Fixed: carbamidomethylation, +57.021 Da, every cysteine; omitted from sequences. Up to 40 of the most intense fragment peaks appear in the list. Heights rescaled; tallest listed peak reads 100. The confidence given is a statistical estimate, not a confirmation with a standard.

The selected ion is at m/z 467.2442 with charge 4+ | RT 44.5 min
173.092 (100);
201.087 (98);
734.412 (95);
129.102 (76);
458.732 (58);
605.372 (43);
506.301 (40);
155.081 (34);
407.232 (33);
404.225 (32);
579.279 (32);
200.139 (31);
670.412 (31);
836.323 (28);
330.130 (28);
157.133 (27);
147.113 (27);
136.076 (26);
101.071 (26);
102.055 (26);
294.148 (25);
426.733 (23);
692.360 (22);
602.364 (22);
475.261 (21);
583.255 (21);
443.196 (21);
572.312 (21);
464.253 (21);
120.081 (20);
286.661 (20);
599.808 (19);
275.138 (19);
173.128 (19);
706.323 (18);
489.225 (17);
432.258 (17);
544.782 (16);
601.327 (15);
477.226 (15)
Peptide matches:
1. MLHGLSEAKEPTPASAAR: 60%
Measured neutral mass: 1864.948 Da
Assigned peaks:
173.092 (100) [unassigned];
201.087 (98) [unassigned];
734.412 (95) [unassigned];
129.102 (76) [unassigned];
458.732 (58) [unassigned];
605.372 (43) [unassigned];
506.301 (40) [unassigned];
155.081 (34) [unassigned];
407.232 (33) [unassigned];
404.225 (32) [y4+];
579.279 (32) [unassigned];
200.139 (31) [unassigned];
670.412 (31) [unassigned];
836.323 (28) [unassigned];
330.130 (28) [unassigned];
157.133 (27) [unassigned];
147.113 (27) [unassigned];
136.076 (26) [unassigned];
101.071 (26) [unassigned];
102.055 (26) [imm(E)];
294.148 (25) [unassigned];
426.733 (23) [unassigned];
692.360 (22) [unassigned];
602.364 (22) [unassigned];
475.261 (21) [y5+];
583.255 (21) [unassigned];
443.196 (21) [unassigned];
572.312 (21) [y6+];
464.253 (21) [unassigned];
120.081 (20) [unassigned];
286.661 (20) [y6++];
599.808 (19) [unassigned];
275.138 (19) [unassigned];
173.128 (19) [unassigned];
706.323 (18) [unassigned];
489.225 (17) [unassigned];
432.258 (17) [unassigned];
544.782 (16) [unassigned];
601.327 (15) [unassigned];
477.226 (15) [unassigned]
Looks chimeric with: AEEVVLM[+15.9949]K (2+), giving y1+ 147.113, b2+ 201.087, y2+ 294.148, b3+ 330.130, y3+ 407.232, y4+ 506.301, y5+ 605.372, y6+ 734.412

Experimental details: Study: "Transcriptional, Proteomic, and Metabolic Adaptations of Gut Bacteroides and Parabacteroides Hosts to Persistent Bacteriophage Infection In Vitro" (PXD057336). Protein digestion was performed with trypsin. Spectra were acquired by HCD fragmentation; the instrument was Orbitrap Exploris 480.